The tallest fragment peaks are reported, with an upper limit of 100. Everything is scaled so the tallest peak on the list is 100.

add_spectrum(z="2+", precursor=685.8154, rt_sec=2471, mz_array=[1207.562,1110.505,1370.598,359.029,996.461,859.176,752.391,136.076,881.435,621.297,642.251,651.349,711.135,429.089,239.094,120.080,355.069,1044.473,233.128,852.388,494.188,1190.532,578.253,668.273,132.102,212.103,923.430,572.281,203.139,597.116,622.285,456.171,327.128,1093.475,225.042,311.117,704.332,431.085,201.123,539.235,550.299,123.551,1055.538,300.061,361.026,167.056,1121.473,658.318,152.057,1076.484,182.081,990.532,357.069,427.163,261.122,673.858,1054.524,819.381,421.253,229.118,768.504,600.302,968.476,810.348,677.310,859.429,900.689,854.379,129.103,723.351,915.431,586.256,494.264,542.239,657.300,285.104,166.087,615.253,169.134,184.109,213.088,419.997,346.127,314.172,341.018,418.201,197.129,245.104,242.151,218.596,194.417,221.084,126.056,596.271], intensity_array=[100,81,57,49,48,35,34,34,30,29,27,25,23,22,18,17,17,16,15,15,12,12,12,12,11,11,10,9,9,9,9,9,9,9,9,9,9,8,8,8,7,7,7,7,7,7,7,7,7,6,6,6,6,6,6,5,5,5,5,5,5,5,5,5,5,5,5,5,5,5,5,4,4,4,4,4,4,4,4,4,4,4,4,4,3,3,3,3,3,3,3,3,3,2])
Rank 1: YPNDETTERVF, 0.99
Modifications: none; Theoretical neutral mass: 1369.6150 Da; Mass error: +0.9 ppm; Explained intensity: 39%; Bonds covered: 9 of 10; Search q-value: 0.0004; Protein match: Vesicular integral-membrane protein VIP36 (LMAN2, Q12907); Position in protein: 164-174; Species: Homo sapiens; Order not shown by the fragments: R9-V10
Assignments:
120.080  immonium F
136.076  immonium Y
166.087  y1
233.128  a2
261.122  b2
327.128  internal-PND
421.253  y3
456.171  internal-PNDE
550.299  y4
651.349  y5
677.310  prec-NH3(2+)
752.391  y6
881.435  y7
996.461  y8
1093.475  y9-NH3
1110.505  y9
1190.532  y10-NH3
1207.562  y10

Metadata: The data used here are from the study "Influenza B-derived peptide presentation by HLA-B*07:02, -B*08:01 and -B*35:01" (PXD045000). Biological source: Homo sapiens. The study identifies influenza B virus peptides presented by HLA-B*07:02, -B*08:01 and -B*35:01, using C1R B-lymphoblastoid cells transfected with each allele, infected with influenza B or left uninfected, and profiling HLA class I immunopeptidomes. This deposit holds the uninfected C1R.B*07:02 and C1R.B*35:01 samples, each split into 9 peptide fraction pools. Sample conditions: strain: C1R.B*35:01; material: B-lymphoblastoid cells; genotype: transfected with HLA-B*35:01; treatment: uninfected; extract: HLA class I peptides immunopurified with W6/32 antibody; fraction: pool 6. These peptides were analyzed without prior protease digestion. Instrument of acquisition: Q Exactive.